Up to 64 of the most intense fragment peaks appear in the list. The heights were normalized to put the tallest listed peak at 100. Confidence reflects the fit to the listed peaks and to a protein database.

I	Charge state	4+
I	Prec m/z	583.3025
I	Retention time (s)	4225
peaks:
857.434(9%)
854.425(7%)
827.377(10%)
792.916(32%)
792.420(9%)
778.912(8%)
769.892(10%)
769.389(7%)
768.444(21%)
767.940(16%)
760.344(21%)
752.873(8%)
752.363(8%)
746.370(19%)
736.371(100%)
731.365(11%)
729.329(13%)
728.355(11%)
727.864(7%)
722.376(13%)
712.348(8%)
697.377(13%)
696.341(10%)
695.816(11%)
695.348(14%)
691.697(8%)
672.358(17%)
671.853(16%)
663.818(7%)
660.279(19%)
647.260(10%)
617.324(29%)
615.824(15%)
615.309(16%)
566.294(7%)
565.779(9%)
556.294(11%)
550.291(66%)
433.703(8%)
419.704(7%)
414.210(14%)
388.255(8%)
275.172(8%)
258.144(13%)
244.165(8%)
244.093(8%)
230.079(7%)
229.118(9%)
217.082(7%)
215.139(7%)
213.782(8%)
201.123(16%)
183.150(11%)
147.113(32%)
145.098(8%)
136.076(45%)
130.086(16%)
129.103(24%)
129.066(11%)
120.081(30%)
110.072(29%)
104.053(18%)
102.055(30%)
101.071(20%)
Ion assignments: 147.113 (y(1) +K) | 275.172 (y(2) +Q) | 388.255 (y(3) +L) | 617.324 (y(5) +ND) | 746.370 (y(6) +E) | 414.210 (b(3) +RQE) | 660.279 (b(5) +MD) | 565.779 (b(9)^2) | 615.309 (b(10)^2 +V) | 671.853 (b(11)^2 +L) | 736.371 (b(12)^2 +E) | 792.916 (b(13)^2 +L) | 857.434 (b(14)^2 +E) | 129.103 (y(1)-H2O) | 130.086 (y(1)-NH3) | 258.144 (y(2)-NH3) | 728.355 (y(6)-H2O) | 727.864 (b(12)-NH3^2) | 101.071 (immonium Q) | 102.055 (immonium E) | 104.053 (immonium M) | 672.358 (b(11)^2 iso1)
Suggested sequence: RQEMDSQVRVLELENDLQK
How sure: almost certain, 99%
Runners-up: n/a
Molecular formula: C96H164N30O35S; Theoretical neutral mass: 2329.1696 Da; Backbone bonds with an ion: 11 of 18; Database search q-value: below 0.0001; From protein: Huntingtin-interacting protein 1 (Hip1, Q8VD75); Species: Mus musculus; Precursor neutral mass: 2329.181 Da; Residues whose order the peaks leave open: R1-E3, M4-D5, S6-R9, N15-D16

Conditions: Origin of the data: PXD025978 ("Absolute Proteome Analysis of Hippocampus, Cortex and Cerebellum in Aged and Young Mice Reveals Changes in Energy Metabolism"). This one is from Mus musculus. Sample conditions: strain: C57BL/10J; extract: SDS lysate, MED FASP LysC and trypsin digest. Protein cleavage by trypsin. Note that the data were acquired on Q Exactive HF with HCD fragmentation.